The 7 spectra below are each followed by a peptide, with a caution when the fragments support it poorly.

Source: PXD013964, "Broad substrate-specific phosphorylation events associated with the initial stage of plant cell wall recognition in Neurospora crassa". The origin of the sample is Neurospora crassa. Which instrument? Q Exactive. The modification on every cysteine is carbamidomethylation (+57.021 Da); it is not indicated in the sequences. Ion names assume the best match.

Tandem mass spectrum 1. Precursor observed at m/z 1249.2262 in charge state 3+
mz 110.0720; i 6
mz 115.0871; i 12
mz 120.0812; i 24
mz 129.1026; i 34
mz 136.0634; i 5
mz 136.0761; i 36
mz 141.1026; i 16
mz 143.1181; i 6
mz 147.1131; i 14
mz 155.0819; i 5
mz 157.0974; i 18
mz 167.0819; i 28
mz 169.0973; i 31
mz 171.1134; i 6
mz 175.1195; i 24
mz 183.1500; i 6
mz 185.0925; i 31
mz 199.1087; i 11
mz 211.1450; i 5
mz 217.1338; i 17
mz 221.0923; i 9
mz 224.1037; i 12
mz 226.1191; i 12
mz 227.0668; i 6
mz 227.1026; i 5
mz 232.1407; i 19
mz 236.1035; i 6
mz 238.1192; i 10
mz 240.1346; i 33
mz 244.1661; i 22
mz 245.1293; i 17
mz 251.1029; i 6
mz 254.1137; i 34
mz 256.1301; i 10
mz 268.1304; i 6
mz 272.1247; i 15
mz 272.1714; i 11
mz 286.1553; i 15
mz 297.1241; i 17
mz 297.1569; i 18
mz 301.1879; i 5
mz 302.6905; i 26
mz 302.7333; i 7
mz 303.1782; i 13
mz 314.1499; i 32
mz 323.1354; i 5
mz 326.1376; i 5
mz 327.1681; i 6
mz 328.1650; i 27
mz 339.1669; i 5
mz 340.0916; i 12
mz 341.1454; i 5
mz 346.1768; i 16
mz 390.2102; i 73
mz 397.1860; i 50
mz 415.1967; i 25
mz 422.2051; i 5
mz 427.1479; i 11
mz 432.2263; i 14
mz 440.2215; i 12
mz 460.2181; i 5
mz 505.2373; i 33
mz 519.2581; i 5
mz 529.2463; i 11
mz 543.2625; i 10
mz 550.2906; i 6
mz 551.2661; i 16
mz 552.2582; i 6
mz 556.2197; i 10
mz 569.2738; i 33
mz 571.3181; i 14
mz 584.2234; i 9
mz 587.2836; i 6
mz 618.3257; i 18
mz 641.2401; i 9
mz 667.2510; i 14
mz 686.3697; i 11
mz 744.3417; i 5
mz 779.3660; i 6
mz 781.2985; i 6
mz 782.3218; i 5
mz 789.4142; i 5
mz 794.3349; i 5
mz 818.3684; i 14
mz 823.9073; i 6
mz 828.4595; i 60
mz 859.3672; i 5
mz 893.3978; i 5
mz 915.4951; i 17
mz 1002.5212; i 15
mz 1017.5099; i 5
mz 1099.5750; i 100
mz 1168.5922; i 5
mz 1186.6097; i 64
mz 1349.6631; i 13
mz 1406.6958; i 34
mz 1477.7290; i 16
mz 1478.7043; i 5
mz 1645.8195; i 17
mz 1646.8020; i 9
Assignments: none made
Interpretation: unassigned

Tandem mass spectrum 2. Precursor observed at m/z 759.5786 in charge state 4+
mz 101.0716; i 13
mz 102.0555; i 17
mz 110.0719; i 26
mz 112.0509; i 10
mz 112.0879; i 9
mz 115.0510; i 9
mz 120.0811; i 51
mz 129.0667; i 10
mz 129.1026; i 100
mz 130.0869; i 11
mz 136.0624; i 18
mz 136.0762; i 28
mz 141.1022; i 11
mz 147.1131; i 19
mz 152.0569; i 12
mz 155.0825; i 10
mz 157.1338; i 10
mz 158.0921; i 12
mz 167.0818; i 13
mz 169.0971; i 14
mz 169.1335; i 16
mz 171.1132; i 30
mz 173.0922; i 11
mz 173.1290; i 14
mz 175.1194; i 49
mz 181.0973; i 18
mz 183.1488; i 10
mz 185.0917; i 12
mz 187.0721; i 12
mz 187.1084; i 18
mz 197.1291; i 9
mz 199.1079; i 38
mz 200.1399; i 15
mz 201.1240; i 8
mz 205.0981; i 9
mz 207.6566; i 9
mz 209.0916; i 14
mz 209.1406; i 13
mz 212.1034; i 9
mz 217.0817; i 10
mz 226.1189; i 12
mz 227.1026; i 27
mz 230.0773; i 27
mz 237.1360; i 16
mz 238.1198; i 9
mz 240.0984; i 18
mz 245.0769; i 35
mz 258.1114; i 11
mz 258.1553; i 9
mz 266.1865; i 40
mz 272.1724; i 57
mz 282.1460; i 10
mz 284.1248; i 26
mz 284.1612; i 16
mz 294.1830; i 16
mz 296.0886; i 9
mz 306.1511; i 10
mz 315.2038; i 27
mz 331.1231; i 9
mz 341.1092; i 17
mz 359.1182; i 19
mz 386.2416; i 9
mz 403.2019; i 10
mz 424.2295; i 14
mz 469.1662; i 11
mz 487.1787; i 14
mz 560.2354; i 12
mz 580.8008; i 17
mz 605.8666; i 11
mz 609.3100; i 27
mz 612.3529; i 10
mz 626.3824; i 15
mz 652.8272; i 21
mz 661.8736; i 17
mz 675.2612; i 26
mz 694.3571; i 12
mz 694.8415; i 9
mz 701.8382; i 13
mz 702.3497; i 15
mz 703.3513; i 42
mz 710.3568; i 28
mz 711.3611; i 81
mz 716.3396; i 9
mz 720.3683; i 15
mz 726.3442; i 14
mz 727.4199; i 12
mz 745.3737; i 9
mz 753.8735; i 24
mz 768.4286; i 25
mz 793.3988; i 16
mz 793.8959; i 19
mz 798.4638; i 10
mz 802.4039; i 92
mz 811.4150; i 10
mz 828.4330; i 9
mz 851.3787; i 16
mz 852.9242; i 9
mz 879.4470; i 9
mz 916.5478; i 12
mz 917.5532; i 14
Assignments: none made
Interpretation: unknown

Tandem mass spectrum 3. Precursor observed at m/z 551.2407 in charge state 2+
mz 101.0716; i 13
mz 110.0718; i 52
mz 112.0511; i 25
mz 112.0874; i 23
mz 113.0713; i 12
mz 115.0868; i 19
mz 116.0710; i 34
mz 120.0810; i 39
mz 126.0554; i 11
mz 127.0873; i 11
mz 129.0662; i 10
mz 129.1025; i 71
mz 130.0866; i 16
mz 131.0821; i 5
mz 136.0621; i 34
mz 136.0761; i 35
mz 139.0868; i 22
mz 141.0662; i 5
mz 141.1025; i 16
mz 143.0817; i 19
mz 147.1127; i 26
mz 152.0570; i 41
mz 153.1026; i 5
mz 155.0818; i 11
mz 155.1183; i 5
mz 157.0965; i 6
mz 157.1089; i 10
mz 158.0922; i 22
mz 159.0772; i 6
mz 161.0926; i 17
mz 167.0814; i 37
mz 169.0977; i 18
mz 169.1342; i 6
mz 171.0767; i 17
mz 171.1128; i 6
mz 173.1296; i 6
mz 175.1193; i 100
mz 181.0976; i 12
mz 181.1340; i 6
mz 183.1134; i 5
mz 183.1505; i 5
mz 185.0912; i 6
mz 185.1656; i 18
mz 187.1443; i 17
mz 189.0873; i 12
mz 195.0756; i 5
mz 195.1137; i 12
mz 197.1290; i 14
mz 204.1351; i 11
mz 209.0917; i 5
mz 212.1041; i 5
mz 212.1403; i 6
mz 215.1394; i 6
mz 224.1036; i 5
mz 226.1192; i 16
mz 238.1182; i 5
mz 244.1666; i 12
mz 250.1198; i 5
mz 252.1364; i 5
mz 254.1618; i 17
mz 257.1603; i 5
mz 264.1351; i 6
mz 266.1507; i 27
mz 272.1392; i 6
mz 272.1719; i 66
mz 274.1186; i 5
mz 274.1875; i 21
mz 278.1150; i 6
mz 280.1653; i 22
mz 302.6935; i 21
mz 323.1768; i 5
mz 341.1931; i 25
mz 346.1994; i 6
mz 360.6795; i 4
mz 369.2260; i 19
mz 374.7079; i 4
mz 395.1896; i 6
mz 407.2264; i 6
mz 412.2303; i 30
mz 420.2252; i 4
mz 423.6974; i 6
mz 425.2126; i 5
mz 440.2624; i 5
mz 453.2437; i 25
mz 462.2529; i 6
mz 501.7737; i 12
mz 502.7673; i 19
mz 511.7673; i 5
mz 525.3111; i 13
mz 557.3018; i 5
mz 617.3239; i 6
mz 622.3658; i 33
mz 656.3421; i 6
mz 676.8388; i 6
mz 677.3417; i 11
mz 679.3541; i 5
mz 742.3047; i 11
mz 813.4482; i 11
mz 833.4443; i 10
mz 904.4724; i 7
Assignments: 175.1193 (y1), 272.1719 (y2), 360.6795 (y6²⁺), 215.1394 (b2), 157.1089 (y1-H2O), 158.0922 (y1-NH3), 254.1618 (y2-H2O), 341.1931 (y3-H3PO4), 412.2303 (y4-H3PO4), 525.3111 (y5-H3PO4), 622.3658 (y6-H3PO4), 395.1896 (y7-H3PO4²⁺), 197.1290 (b2-H2O), 187.1443 (a2), 112.0874 (R-NH3 immonium)
Interpretation: LTS[Phospho]PLAS[Phospho]PR - 95%
Formula: C41H74N12O19P2
Intensity explained: 25%
Order not shown by the fragments: L1-T2, P4-S7

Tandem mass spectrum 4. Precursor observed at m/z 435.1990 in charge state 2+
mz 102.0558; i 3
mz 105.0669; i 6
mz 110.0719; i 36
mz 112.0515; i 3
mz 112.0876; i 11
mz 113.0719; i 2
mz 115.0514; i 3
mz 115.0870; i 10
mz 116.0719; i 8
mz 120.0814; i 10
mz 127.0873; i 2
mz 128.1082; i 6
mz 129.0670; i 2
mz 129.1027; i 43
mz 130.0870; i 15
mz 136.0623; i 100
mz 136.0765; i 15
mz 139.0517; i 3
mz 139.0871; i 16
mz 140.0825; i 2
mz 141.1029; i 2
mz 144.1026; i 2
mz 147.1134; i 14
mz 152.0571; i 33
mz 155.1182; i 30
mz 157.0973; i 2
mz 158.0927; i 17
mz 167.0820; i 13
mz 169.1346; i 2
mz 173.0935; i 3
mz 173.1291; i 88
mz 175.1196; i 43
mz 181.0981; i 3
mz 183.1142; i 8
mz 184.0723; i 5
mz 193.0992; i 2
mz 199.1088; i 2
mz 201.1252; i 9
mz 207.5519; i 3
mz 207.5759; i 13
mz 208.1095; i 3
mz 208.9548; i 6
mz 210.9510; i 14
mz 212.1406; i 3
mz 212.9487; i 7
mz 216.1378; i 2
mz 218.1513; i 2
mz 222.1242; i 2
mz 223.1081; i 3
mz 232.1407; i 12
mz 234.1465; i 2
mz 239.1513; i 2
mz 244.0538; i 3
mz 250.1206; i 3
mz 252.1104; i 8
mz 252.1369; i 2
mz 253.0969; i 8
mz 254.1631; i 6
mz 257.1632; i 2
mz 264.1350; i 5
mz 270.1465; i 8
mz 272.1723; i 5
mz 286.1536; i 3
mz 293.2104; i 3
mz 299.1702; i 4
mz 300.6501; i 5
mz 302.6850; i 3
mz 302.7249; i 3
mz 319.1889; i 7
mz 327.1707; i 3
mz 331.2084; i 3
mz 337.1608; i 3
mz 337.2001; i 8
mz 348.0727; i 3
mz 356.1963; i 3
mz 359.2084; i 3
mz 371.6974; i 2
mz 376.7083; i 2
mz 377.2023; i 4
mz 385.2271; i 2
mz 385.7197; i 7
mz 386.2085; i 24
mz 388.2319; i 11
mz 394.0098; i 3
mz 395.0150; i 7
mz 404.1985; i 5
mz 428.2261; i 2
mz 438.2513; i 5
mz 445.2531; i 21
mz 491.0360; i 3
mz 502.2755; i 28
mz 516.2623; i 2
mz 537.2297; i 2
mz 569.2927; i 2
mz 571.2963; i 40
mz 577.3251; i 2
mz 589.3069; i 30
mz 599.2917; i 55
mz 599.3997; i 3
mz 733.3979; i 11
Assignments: 175.1196 (y1), 331.2084 (y3), 388.2319 (y4), 445.2531 (y5), 502.2755 (y6), 201.1252 (b2), 158.0927 (y1-NH3), 257.1632 (y2-NH3), 428.2261 (y5-NH3), 571.2963 (y7-H3PO4), 286.1536 (y7-H3PO4²⁺), 183.1142 (b2-H2O), 270.1465 (b3-H3PO4), 327.1707 (b4-H3PO4), 173.1291 (a2), 386.2085 (prec-H3PO4²⁺), 112.0876 (R-NH3 immonium)
Interpretation: SIS[Phospho]GGGGVR - 60% / S[Phospho]ISGGGGVR - 35%

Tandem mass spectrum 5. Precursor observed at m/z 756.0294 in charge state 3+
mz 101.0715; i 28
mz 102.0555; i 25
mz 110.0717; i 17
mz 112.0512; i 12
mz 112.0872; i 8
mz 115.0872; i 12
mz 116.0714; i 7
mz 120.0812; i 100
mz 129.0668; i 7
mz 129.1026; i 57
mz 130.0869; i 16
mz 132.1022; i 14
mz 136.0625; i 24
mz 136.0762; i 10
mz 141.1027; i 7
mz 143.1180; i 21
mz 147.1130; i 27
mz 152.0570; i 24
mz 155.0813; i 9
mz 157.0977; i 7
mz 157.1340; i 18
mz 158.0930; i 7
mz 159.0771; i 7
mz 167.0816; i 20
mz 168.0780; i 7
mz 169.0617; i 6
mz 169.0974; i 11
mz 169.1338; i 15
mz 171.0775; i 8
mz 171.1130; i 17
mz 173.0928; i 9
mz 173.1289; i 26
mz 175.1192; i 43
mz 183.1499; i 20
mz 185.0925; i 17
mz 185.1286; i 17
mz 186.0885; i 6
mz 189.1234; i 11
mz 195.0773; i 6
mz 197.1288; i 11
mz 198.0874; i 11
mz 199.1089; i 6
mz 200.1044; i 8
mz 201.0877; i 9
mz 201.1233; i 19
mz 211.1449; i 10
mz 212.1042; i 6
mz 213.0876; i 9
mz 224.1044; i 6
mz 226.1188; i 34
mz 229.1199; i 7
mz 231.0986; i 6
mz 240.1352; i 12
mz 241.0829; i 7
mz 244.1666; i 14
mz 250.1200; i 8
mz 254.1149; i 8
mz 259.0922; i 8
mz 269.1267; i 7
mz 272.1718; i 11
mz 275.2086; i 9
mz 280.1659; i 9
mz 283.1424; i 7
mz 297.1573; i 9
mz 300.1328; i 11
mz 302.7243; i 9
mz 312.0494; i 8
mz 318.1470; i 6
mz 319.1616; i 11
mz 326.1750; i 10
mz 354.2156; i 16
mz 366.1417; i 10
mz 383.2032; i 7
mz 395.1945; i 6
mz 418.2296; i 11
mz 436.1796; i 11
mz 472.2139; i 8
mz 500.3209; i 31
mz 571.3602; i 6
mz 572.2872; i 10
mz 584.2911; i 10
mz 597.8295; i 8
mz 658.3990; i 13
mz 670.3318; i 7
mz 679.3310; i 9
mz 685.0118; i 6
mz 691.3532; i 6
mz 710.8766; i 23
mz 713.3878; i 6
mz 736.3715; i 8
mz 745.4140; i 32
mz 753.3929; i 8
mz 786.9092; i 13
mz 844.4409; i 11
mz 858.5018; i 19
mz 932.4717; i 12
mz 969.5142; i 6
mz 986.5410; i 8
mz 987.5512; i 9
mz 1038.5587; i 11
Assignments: none made
Interpretation: unknown

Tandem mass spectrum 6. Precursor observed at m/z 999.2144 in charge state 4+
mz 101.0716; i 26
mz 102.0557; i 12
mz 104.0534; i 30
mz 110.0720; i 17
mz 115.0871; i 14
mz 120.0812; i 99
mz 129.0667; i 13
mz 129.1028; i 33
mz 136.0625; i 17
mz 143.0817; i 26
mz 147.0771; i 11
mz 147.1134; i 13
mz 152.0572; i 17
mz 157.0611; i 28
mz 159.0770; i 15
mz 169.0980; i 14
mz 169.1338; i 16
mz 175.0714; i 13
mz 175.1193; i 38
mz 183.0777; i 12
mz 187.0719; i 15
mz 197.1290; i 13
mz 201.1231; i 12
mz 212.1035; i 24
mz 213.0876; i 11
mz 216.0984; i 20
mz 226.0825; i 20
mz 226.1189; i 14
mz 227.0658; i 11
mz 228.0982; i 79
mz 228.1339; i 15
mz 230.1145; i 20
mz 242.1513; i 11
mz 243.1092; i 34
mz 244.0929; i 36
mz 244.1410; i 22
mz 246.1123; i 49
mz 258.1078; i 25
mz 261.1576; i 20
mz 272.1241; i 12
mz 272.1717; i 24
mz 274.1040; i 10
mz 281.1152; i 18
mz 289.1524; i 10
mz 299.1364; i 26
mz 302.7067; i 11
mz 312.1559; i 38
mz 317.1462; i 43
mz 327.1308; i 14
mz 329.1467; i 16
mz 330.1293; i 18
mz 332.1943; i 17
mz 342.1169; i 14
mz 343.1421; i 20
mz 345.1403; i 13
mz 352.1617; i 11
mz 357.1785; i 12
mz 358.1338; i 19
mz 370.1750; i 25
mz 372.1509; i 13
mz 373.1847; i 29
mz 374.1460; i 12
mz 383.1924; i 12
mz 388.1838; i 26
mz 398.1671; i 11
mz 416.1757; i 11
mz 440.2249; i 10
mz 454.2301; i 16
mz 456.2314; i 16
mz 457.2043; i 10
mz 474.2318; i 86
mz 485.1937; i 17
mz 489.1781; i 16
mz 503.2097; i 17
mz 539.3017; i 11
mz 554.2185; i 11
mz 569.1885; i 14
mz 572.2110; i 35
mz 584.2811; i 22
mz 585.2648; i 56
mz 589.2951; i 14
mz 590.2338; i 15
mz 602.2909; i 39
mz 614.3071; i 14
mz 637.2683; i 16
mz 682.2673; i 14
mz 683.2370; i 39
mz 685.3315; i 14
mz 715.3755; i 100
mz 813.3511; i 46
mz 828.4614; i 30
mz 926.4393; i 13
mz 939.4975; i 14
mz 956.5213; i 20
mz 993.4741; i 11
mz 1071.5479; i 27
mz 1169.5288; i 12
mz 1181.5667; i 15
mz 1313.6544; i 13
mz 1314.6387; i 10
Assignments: none made
Interpretation: unknown

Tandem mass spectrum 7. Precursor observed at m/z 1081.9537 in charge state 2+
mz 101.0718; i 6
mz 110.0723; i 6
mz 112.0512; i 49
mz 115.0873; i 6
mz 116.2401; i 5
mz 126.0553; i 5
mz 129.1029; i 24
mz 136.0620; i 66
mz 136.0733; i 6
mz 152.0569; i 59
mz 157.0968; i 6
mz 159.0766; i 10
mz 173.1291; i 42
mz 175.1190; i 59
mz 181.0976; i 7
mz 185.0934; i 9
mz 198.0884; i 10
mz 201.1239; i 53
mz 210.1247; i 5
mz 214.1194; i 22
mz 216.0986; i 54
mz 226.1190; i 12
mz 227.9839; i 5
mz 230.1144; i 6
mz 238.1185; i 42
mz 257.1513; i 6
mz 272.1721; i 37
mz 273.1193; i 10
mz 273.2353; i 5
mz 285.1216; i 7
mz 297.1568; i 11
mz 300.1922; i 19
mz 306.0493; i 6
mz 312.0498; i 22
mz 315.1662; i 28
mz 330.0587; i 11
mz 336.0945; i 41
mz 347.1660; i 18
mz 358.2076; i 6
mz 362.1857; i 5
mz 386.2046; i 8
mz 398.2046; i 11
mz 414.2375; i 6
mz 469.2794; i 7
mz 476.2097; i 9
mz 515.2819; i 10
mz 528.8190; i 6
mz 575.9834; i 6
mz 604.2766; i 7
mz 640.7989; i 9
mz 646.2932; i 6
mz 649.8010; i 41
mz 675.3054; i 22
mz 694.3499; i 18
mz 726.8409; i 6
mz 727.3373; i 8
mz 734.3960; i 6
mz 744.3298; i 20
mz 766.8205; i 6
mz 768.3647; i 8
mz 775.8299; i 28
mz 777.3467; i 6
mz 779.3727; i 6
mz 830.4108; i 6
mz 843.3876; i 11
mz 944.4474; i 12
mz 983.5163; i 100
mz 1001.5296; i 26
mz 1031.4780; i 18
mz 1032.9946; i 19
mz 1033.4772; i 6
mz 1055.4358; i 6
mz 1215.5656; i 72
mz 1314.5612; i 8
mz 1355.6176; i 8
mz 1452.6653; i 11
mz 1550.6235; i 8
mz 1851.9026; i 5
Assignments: 175.1190 (y1), 347.1660 (y3), 476.2097 (y4), 675.3054 (y6), 201.1239 (b2), 300.1922 (b3), 414.2375 (b4), 515.2819 (b5), 273.1193 (y2-NH3), 744.3298 (y7-H3PO4), 843.3876 (y8-H3PO4), 944.4474 (y9-H3PO4), 1031.4780 (y10-H3PO4), 1215.5656 (y12-H3PO4), 775.8299 (y15-H3PO4²⁺), 173.1291 (a2), 297.1568 (int VNT-H2O), 315.1662 (int VNT), 336.0945 (int PGT[Phospho]), 101.0718 (Q immonium)
Interpretation: SLVNTPGT[Phospho]PSSTVS[Phospho]AQEGDR - 95%
Formula: C81H137N25O40P2
Intensity explained: 36%
Order not shown by the fragments: S1-L2, P6-S14, A15-Q16, G18-D19